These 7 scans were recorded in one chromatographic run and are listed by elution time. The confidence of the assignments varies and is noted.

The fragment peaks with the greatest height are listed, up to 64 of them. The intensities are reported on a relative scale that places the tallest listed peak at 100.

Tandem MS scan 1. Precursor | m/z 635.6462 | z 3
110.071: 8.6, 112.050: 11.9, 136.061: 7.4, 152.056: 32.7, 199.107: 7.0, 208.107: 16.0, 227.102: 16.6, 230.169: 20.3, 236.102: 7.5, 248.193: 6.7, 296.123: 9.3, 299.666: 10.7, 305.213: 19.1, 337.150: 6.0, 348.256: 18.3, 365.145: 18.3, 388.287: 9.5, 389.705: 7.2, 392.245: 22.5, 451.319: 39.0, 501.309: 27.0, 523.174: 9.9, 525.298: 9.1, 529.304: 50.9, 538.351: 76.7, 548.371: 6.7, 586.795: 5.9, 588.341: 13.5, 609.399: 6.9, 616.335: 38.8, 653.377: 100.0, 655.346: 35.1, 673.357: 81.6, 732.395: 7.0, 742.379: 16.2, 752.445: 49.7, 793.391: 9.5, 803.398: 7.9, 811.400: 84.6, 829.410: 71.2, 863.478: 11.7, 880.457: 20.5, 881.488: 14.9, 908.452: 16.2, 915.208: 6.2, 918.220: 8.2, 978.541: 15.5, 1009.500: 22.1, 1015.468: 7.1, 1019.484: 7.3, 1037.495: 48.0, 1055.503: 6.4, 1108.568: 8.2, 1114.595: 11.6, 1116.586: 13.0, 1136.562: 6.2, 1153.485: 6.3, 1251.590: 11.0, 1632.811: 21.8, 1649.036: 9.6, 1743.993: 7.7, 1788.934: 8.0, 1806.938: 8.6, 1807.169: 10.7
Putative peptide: (tmtpro)-SHSGSS(ph)PEVDSK(tmtpro) (0.85); or (tmtpro)-SHSGS(ph)SPEVDSK(tmtpro) (0.15)
The site of the modification is ambiguous.
Matched peaks, assuming the first: 110.071: immonium H, 199.107: int PE-CO, 227.102: int PE, 299.666: b3-H2O++, 305.213: tag ion, 392.245: b1, 451.319: y1, 501.309: a2, 529.304: b2, 538.351: y2, 588.341: a3, 616.335: b3, 653.377: y3, 655.346: b4-H2O, 673.357: b4, 742.379: b5-H2O, 752.445: y4, 829.410: b6-H3PO4, 863.478: y5-H2O, 881.488: y5, 978.541: y6, 1055.503: b8-H3PO4, 1153.485: b8

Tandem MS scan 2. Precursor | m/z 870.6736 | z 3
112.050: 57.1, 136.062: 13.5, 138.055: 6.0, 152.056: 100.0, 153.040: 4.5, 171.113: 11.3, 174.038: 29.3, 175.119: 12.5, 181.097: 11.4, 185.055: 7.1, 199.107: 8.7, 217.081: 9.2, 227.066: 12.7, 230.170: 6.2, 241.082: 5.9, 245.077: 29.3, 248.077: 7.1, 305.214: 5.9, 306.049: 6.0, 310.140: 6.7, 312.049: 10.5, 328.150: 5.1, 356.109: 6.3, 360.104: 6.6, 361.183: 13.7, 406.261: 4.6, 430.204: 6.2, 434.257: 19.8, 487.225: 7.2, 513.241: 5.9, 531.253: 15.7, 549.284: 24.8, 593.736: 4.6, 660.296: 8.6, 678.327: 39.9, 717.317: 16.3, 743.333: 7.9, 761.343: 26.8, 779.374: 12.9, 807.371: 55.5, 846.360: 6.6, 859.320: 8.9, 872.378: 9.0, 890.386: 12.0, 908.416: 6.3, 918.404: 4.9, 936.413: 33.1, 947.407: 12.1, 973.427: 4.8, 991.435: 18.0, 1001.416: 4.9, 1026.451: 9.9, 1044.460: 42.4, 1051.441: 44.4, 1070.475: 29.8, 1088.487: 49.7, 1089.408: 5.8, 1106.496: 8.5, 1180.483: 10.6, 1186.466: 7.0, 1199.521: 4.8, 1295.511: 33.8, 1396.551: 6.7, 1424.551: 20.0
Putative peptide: (tmtpro)-EDEEEDEDEPTETETS(ph)GER (0.95)
Matched peaks: 171.113: int PT-CO, 175.119: y1, 181.097: y3++, 199.107: int PT, 217.081: int DE-CO, 227.066: int DE-H2O, 245.077: int DE, 305.214: tag ion, 310.140: int EPT-H2O, 328.150: int EPT, 360.104: int DED, 361.183: y3, 406.261: a1, 430.204: y4-H3PO4, 434.257: b1, 531.253: y5-H3PO4, 549.284: b2, 593.736: y10++, 660.296: y6-H3PO4, 678.327: b3, 761.343: y7-H3PO4, 779.374: a4, 807.371: b4, 859.320: y7, 890.386: y8-H3PO4, 908.416: a5, 918.404: b5-H2O, 936.413: b5, 991.435: y9-H3PO4, 1051.441: b6, 1088.487: y10-H3PO4, 1089.408: y9, 1180.483: b7, 1186.466: y10, 1295.511: b8, 1396.551: a9, 1424.551: b9

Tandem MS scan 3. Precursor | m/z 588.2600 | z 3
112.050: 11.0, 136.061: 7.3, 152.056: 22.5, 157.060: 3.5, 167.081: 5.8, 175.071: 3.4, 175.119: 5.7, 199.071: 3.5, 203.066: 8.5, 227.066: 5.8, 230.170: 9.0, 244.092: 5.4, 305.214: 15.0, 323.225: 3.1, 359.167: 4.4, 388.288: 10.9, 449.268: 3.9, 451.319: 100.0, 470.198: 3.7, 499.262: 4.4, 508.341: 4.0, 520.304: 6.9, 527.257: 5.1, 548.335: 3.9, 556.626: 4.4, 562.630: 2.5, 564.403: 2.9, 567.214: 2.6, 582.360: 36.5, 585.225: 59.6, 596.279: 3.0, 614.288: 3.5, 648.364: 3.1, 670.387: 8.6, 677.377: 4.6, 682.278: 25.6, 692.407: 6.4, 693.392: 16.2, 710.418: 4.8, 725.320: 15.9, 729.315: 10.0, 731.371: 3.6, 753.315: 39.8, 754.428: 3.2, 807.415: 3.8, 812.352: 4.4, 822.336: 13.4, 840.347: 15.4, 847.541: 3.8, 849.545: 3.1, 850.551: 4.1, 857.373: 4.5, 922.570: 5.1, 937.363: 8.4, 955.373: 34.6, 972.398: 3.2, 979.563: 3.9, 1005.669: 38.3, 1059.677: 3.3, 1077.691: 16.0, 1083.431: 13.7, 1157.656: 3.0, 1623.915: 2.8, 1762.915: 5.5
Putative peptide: (ac)-S(ph)DSRDPASDQMK(tmtpro) (0.80); or (ac)-SDS(ph)RDPASDQMK(tmtpro) (0.20)
The site of the modification is ambiguous.
Matched peaks, assuming the first: 175.071: int DS-CO, 203.066: int DS, 227.066: b2-H3PO4, 244.092: int DQ, 305.214: tag ion, 359.167: int DSR, 451.319: y1, 470.198: b4-H3PO4, 582.360: y2, 585.225: b5-H3PO4, 682.278: b6-H3PO4, 692.407: y3-H2O, 693.392: y3-NH3, 710.418: y3, 753.315: b7-H3PO4, 840.347: b8-H3PO4, 955.373: b9-H3PO4, 1083.431: b10-H3PO4

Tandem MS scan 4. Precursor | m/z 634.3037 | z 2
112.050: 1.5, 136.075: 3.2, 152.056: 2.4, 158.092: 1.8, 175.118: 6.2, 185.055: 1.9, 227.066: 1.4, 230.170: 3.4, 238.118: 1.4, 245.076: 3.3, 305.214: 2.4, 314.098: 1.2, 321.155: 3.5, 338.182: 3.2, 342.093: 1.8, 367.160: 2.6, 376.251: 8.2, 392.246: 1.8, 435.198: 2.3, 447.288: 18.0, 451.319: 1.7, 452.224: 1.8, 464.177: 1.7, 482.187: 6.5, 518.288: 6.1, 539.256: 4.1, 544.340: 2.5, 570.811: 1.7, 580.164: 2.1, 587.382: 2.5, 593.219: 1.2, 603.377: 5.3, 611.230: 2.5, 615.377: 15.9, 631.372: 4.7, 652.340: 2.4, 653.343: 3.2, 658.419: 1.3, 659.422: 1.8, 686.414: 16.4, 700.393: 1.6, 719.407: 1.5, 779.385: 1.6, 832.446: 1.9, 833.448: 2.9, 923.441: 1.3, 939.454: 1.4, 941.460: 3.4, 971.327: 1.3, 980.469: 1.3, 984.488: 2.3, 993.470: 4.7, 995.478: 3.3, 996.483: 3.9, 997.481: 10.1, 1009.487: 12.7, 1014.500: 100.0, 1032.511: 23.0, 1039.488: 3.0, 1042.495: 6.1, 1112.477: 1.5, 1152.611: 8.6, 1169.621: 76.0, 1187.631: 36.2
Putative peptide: (tmtpro)-SGS(ph)ISNYR (0.85); or something else (0.15)
Matched peaks: 136.075: immonium Y, 158.092: y1-NH3, 175.118: y1, 305.214: tag ion, 321.155: y2-NH3, 338.182: y2, 392.246: b1, 435.198: y3-NH3, 452.224: y3, 518.288: b3-H3PO4, 539.256: y4, 631.372: b4-H3PO4, 652.340: y5, 832.446: b6-H3PO4

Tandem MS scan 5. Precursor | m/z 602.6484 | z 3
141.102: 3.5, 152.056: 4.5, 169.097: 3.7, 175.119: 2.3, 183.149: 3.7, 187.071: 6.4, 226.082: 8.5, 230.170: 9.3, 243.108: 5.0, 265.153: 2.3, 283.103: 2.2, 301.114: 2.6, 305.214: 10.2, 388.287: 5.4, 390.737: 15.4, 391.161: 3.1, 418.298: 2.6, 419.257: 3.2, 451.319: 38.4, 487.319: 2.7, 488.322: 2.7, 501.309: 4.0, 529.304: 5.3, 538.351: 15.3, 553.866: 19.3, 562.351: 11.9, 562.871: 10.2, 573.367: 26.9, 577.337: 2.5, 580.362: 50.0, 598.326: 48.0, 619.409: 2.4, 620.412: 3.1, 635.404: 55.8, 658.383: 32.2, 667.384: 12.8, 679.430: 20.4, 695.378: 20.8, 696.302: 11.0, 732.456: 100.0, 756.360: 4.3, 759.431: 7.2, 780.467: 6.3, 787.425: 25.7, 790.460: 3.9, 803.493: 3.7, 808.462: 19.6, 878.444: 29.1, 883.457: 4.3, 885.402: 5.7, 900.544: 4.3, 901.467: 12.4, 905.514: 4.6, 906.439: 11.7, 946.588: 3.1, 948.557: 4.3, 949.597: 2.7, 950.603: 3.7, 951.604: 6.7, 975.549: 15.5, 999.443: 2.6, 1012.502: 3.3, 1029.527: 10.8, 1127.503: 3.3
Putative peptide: (tmtpro)-GGS(ph)LGENQVEK(tmtpro) (0.99)
Matched peaks: 283.103: int GEN-H2O, 301.114: int GEN, 305.214: tag ion, 419.257: b2, 451.319: y1, 562.351: y2-H2O, 580.362: y2, 658.383: b5-H3PO4, 679.430: y3, 756.360: b5, 787.425: b6-H3PO4, 790.460: y4-NH3, 885.402: b6, 901.467: b7-H3PO4, 999.443: b7, 1029.527: b8-H3PO4, 1127.503: b8

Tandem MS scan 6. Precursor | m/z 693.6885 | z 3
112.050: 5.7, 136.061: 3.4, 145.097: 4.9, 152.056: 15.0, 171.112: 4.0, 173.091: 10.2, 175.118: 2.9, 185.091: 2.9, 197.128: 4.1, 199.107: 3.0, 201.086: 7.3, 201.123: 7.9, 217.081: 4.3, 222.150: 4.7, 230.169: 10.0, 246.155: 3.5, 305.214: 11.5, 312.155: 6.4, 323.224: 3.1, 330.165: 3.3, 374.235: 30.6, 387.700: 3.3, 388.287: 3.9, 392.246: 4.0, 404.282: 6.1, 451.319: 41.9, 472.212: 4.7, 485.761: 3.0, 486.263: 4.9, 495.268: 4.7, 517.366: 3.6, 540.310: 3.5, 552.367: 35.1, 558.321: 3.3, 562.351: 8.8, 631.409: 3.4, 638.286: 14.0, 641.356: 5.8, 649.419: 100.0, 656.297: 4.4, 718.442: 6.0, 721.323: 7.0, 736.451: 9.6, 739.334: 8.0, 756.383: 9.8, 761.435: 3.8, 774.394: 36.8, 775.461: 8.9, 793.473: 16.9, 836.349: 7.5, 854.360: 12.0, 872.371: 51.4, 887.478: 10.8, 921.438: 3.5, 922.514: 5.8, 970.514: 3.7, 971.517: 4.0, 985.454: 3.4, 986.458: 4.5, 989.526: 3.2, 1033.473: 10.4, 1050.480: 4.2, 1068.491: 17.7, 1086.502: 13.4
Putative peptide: (tmtpro)-S(ph)PSTDITAEGSPTK(tmtpro) (0.98)
Matched peaks: 145.097: int TA-CO, 171.112: int PT-CO, 173.091: int TA, 185.091: int PS, 199.107: int PT, 201.086: int AE, 217.081: int TD, 305.214: tag ion, 312.155: int TDI-H2O, 330.165: int TDI, 451.319: y1, 472.212: b1, 552.367: y2, 558.321: b3-H3PO4, 631.409: y3-H2O, 638.286: b3-H2O, 649.419: y3, 656.297: b3, 718.442: y4-H2O, 736.451: y4, 739.334: b4-H2O, 774.394: b5-H3PO4, 775.461: y5-H2O, 793.473: y5, 854.360: b5-H2O, 872.371: b5, 887.478: b6-H3PO4, 922.514: y6, 985.454: b6, 1068.491: b7-H2O, 1086.502: b7

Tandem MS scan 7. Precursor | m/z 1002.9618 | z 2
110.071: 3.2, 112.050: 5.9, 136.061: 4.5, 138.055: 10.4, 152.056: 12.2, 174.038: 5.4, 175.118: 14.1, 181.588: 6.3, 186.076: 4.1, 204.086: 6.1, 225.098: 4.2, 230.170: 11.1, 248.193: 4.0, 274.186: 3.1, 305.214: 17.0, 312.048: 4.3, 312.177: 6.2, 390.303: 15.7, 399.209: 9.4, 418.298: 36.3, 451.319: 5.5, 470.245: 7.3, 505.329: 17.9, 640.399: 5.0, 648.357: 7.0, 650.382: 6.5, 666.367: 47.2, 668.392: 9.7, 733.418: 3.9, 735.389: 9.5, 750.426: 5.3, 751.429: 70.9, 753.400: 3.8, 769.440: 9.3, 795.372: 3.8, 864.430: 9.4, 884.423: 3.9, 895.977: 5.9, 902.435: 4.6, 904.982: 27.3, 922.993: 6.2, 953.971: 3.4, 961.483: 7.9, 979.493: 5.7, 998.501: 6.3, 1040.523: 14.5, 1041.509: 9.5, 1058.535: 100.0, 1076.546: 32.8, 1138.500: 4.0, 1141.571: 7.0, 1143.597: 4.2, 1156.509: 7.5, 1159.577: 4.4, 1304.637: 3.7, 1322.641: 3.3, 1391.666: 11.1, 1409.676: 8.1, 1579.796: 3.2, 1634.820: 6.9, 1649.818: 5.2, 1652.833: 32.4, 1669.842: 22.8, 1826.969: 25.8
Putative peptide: (tmtpro)-ISYT(ph)PPES(ph)PVASHR (0.98)
Matched peaks: 110.071: immonium H, 175.118: y1, 225.098: int SH, 305.214: tag ion, 312.177: y2, 390.303: a1, 399.209: y3, 418.298: b1, 470.245: y4, 505.329: b2, 640.399: a3, 648.357: y6-H2O, 650.382: b3-H2O, 666.367: y6, 668.392: b3, 735.389: y7-H3PO4, 751.429: b4-H3PO4, 864.430: y8-H3PO4, 953.971: prec-H3PO4++, 961.483: y9-H3PO4, 1058.535: y10-H3PO4, 1138.500: y10-H2O, 1156.509: y10

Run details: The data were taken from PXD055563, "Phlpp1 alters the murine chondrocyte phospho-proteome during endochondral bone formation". The sample derives from Mus musculus. Conditions of this sample: material: chondrocytes; extract: phosphopeptide enriched (Fe-NTA); fraction: 01. Cleaved with trypsin. Instrument | Orbitrap Fusion Lumos.